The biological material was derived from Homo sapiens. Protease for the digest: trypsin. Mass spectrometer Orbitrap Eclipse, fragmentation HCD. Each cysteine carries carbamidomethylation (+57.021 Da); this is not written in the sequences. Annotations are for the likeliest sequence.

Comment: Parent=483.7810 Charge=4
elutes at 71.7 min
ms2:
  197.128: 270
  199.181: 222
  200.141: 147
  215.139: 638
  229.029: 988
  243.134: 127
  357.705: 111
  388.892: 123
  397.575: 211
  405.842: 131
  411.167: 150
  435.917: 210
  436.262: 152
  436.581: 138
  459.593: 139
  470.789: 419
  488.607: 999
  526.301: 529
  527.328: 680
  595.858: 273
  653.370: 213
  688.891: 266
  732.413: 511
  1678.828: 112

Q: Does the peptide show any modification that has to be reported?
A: None.

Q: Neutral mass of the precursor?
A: 1931.095 Da. Working: subtract the proton mass 1.00728 from the m/z, then multiply by 4.

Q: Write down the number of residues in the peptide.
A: The peptide has 18 residues.

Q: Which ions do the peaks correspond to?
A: y14+++ (488.607) | y10++ (527.328) | a2 (215.139) | y15+++ (526.301) | y14++ (732.413) | y9++ (470.789) | y11++ (595.858) | y13++ (688.891) | y12++ (653.370) | y11+++ (397.575) | y12+++ (435.917) | y13+++ (459.593) | b2 (243.134) | y7++ (357.705)

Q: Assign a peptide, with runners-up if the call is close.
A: EILLSADHIIIATGGRPR (confidence 0.99)

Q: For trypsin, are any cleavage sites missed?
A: Zero missed sites.

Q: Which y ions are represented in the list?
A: y7, y9, y10, y11, y12, y13, y14 and y15.

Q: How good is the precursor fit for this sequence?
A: Against the calculated m/z of 483.7811, the error is -0.2 ppm.

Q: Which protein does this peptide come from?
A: Thioredoxin reductase 2, mitochondrial (TXNRD2, Q9NNW7), residues 176 to 193.